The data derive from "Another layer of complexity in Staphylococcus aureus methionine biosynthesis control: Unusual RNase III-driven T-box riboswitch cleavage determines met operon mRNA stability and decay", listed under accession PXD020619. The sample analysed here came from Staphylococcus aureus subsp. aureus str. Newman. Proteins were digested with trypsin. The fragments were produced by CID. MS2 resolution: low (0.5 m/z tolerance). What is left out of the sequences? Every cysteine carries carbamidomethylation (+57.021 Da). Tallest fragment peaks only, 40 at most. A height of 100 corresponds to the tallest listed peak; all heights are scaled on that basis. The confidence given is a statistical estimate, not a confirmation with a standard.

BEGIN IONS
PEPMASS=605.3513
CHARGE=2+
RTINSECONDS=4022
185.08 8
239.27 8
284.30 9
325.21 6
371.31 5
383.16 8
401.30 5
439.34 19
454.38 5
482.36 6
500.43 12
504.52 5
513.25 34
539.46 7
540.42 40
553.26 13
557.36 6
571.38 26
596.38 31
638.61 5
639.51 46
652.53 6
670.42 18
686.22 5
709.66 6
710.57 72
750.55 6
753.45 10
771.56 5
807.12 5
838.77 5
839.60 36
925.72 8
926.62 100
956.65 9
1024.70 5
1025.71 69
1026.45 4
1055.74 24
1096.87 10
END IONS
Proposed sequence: IAVSEAVTNAVK(+8.01)
Reliability: high, 99%
PTMs: a heavy SILAC label on K12 | Elemental formula: C46[13C]6H92N12[15N]2O18 | Backbone bonds with an ion: 11 of 11 | Protein match: Serine-protein kinase RsbW (rsbW, A6QIR1) | Residues: 45-56 | Measured neutral mass: 1208.688 Da
Fragment ions: 284.30 = b3 | 325.21 = y3 | 371.31 = b4 | 439.34 = y4 | 482.36 = b5-18 | 500.43 = b5 | 504.52 = y10-18(2+) | 513.25 = y10(2+) | 540.42 = y5 | 571.38 = b6 | 596.38 = prec-18(2+) | 639.51 = y6 | 652.53 = b7-18 | 670.42 = b7 | 710.57 = y7 | 753.45 = b8-18 | 771.56 = b8 | 839.60 = y8 | 926.62 = y9 | 956.65 = b10 | 1025.71 = y10 | 1055.74 = b11 | 1096.87 = y11